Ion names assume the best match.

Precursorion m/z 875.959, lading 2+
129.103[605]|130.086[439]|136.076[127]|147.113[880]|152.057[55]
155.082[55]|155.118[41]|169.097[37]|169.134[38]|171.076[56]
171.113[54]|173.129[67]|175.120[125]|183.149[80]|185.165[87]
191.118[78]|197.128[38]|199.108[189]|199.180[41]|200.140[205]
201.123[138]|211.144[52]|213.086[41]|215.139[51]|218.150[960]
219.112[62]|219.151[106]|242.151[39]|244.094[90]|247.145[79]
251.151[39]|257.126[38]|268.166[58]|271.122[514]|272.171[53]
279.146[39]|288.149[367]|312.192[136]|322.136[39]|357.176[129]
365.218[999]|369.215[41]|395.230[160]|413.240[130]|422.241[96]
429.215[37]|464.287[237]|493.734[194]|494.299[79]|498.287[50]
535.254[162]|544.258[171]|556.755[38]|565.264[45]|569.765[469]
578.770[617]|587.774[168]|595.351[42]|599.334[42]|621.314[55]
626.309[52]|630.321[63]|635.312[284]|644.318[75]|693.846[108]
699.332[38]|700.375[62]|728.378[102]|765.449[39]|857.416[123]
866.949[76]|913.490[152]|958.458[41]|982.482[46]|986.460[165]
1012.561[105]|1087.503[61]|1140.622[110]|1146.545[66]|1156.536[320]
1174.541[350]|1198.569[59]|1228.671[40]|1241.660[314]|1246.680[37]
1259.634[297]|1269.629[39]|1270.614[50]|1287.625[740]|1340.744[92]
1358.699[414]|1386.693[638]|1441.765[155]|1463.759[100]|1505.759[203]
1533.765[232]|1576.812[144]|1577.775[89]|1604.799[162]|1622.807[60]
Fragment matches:
m/z 147.113: y1 +K
m/z 218.150: y2 +A
m/z 365.218: y3 +F
m/z 464.287: y4 +V
m/z 765.449: y7 +TSL
m/z 1463.759: y13
m/z 288.149: b2 +MR
m/z 498.287: b4 +PL
m/z 599.334: b5 +T
m/z 728.378: b6 +E
m/z 857.416: b7 +E
m/z 429.215: b7++
m/z 986.460: b8 +E
m/z 493.734: b8++
m/z 1087.503: b9 +T
m/z 544.258: b9++
m/z 1174.541: b10 +S
m/z 587.774: b10++
m/z 1287.625: b11 +L
m/z 644.318: b11++
m/z 1386.693: b12 +V
m/z 693.846: b12++
m/z 1533.765: b13 +F
m/z 1604.799: b14 +A
m/z 129.103: y1-H2O
m/z 130.086: y1-NH3
m/z 200.140: y2-H2O
m/z 201.123: y2-NH3
m/z 271.122: b2-NH3
m/z 535.254: b9-H2O++
m/z 1156.536: b10-H2O
m/z 578.770: b10-H2O++
m/z 635.312: b11-H2O++
m/z 1146.545: a10
m/z 1259.634: a11
m/z 1358.699: a12
m/z 1505.759: a13
m/z 1576.812: a14
m/z 866.949: p-H2O++
m/z 183.149: internal-PL-CO
m/z 191.118: internal-FA-CO
m/z 197.128: internal-LT-H2O
m/z 211.144: internal-PL
m/z 215.139: internal-LT
m/z 219.112: internal-FA
m/z 219.151: internal-VF-CO
m/z 247.145: internal-VF
m/z 312.192: internal-PLT
Ranked matches:
1. MRPLTEEETSLVFAK	99%
PTMs: none; Chemical formula: C77H127N19O25S; Calculated monoisotopic mass: 1749.8971 Da; Explained intensity: 74%; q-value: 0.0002; Observed mass: 1749.903 Da

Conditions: The study's record names Caenorhabditis elegans and Homo sapiens. Protein digestion was performed with trypsin. Run on Q Exactive HF, fragmented with HCD.